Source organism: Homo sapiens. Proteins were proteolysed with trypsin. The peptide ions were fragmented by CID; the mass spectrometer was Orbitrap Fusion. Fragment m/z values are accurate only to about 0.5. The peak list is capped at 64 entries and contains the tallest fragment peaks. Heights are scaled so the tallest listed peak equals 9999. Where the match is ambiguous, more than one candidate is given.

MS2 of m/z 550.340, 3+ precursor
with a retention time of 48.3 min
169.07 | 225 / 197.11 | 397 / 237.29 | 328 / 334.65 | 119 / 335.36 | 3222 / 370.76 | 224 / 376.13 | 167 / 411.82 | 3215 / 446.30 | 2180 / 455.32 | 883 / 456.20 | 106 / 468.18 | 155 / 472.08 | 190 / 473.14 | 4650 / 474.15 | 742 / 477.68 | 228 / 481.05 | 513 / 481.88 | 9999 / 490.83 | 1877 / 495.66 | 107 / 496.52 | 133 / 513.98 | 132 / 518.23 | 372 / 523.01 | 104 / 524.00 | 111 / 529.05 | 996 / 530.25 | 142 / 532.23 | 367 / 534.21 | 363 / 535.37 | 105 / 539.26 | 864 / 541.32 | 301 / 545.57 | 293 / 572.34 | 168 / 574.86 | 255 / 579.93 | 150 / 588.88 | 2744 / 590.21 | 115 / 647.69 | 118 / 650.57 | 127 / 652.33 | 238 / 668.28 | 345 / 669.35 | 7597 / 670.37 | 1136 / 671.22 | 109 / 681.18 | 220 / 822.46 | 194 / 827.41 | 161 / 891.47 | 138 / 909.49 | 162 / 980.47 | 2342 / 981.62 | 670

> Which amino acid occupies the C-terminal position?
Residue: lysine (K).

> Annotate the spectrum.
481.88 → b7-H2O++
669.35 → y4
473.14 → y2
335.36 → y4++
411.82 → b5++
588.88 → b9++
980.47 → b7
446.30 → b6-H2O++
490.83 → b7++
670.37 → y4 13C
455.32 → b6++ or y2-H2O
539.26 → b8++
474.15 → y2 13C
981.62 → b7 13C
237.29 → y2++
370.76 → y5++

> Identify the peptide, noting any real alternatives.
[TMT6plex]-PEPVK[Acetyl]SAPVPK[TMT6plex]
Reliability: almost certain
Close rivals: none